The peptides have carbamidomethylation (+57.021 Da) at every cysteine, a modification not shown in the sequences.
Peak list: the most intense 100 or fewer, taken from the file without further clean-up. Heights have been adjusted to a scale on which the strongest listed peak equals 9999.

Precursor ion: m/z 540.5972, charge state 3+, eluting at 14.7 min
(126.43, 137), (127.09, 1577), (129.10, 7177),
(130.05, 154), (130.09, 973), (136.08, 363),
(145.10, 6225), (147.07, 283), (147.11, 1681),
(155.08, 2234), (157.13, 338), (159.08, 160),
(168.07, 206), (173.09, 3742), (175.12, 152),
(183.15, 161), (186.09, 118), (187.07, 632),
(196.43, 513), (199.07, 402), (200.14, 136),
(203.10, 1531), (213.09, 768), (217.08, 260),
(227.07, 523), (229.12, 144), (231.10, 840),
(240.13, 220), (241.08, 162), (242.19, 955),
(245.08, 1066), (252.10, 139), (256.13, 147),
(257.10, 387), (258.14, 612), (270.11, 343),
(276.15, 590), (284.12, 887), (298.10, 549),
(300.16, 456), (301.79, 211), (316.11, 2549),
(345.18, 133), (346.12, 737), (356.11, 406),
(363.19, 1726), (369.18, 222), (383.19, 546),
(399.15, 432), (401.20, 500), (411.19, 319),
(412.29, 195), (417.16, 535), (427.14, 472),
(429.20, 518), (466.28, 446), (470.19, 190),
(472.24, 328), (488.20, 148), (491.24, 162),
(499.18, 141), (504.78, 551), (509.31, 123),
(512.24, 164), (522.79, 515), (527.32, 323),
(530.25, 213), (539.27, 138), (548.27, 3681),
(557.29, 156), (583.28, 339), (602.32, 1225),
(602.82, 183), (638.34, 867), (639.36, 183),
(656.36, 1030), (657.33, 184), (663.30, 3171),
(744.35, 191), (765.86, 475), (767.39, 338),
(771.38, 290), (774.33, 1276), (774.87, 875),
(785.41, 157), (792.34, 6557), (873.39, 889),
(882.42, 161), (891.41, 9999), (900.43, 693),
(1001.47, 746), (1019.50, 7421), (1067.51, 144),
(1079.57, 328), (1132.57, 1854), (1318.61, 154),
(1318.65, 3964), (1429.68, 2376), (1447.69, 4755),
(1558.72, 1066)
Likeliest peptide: ATEDALKVEDGQSEK (confidence 0.99)
Monoisotopic mass: 1618.7686 Da
Error: +0.7 ppm
Matched intensity: 82%
Backbone bonds with an ion: 14 of 14
Protein match: PPM-type phosphatase domain-containing protein (SMACR_12795, A0A8S8ZX56)
Position in protein: 322-336
Measured neutral mass: 1618.770 Da
Peak labels: [(891.41, "y(8)"), (1019.50, "y(9)"), (129.10, "y(1)-H2O"), (792.34, "y(7)"), (145.10, "a(2)"), (1447.69, "y(13)"), (1318.65, "y(12)"), (173.09, "b(2)"), (548.27, "y(5)"), (663.30, "y(6)"), (316.11, "EDA internal"), (1429.68, "y(13)-H2O"), (155.08, "b(2)-H2O"), (363.19, "y(3)"), (147.11, "y(1)"), (203.10, "TE-CO internal"), (774.33, "y(7)-H2O"), (602.32, "y(11) 2+"), (245.08, "ED internal"), (130.09, "y(1)-NH3"), (242.19, "LK internal"), (873.39, "y(8)-H2O"), (284.12, "b(3)-H2O"), (774.87, "y(14) 2+"), (231.10, "TE internal"), (213.09, "TE-H2O internal"), (346.12, "TED internal"), (187.07, "DA internal"), (258.14, "y(2)-H2O"), (276.15, "y(2)"), (298.10, "EDA-H2O internal"), (417.16, "b(4)"), (227.07, "ED-H2O internal"), (429.20, "EDAL internal"), (765.86, "y(14)-H2O 2+"), (300.16, "DAL internal"), (399.15, "b(4)-H2O"), (199.07, "SE-H2O internal"), (583.28, "b(6)-H2O"), (472.24, "KVED internal"), (217.08, "SE internal"), (412.29, "ALKV internal"), (470.19, "b(5)-H2O"), (602.82, "y(11) 2+ M+1"), (491.24, "y(4)"), (159.08, "DA-CO internal"), (488.20, "b(5)"), (229.12, "VE internal"), (345.18, "y(3)-H2O"), (186.09, "GQ internal")]

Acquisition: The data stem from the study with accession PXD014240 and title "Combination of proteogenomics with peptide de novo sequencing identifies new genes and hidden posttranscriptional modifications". Organism: Sordaria macrospora. Sample conditions: strain: R19027 (wild type); genotype: wild type; genome: PRJNA391581; material: mycelium; time: 7 days; medium: BMM liquid medium; method: trypsin digestion, pH 8. Enzyme: trypsin.